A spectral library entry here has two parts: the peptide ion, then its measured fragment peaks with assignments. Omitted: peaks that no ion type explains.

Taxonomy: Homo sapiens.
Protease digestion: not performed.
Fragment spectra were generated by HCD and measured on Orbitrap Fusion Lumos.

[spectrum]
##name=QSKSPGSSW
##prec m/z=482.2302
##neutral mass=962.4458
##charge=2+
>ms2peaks
155.081 11 (internal PG) | 159.092 50 (W immonium) | 198.088 10 (b2-H2O) | 205.097 100 (y1) | 207.112 8 (b4-H2O^2) | 216.098 9 (b2) | 242.113 8 (internal SPG) | 292.129 60 (y2) | 329.145 9 (internal SPGS) | 371.179 13 (b8-H2O^2) |
413.215 10 (b4-H2O) | 414.198 18 (b4-NH3) | 473.224 80 (precursor-H2O^2) | 533.235 32 (y5) | 568.272 14 (b6-NH3) | 620.269 8 (y6) | 654.321 19 (b7-H2O) | 655.301 15 (b7-NH3) | 741.350 23 (b8-H2O) | 742.336 25 (b8-NH3) |
748.359 12 (y7) | 759.362 16 (b8) | 835.397 14 (y8)
Estimated confidence: almost certain